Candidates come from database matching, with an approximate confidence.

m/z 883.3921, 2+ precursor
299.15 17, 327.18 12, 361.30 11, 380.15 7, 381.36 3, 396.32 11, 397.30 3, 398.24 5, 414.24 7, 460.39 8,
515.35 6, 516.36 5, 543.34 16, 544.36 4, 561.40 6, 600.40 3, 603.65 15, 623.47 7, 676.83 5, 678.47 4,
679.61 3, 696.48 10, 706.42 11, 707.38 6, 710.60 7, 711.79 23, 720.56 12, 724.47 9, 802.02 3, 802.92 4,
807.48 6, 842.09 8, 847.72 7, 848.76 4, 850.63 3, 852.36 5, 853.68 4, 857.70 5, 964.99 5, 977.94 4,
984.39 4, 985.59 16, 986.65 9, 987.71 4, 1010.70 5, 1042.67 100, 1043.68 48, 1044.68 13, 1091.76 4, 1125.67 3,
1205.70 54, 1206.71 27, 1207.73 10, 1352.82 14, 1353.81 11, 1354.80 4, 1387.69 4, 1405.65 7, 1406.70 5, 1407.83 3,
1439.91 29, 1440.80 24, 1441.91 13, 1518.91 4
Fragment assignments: 299.15: a2, 327.18: b2, 361.30: y3, 396.32: b3-H2O, 414.24: b3, 460.39: y4, 543.34: b4-H2O, 561.40: b4, 603.65: y10++, 623.47: y5, 696.48: a5, 706.42: b5-H2O, 710.60: y6, 720.56: y12++, 724.47: b5, 802.02: y13++, 985.59: y8, 986.65: y8 isotope, 1042.67: y9, 1043.68: y9 isotope, 1125.67: b9-H2O, 1205.70: y10, 1206.71: y10 isotope, 1352.82: y11, 1353.81: y11 isotope, 1387.69: b11-H2O, 1405.65: b11, 1406.70: b11 isotope, 1439.91: y12, 1440.80: y12 isotope, 1518.91: b12
Top hit: YYSFYGDC(+57.02)SYVLTK (99%)
Modifications: carbamidomethylation on C8; Backbone bonds with an ion: 11 of 13; Protein match: VWFD domain-containing protein (MUC5ACL, A0A8V0ZTK4); Taxon: Gallus gallus; Stretches of unproven order: D7-C8, T13-K14

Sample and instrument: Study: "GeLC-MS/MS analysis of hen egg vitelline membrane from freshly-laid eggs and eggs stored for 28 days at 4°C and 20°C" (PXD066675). Sample organism: Gallus gallus. The study asks how the proteome of the hen egg vitelline membrane changes during 28 days of egg storage at 4 °C and at 20 °C. Membranes from freshly laid eggs and from stored eggs were pooled (six pools of four eggs per condition) and analysed by label-free GeLC-MS/MS in technical triplicate. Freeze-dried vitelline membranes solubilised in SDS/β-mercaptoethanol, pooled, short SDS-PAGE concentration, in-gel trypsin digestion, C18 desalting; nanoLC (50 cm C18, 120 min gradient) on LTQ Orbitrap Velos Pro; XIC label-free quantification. The sample: strain: Lohmann Tradition laying hens; material: egg vitelline membrane; time: 28 days storage; treatment: storage at 4 °C. Proteins were digested with trypsin. Acquisition was done on LTQ Orbitrap Velos. Fragment m/z values are accurate only to about 0.5.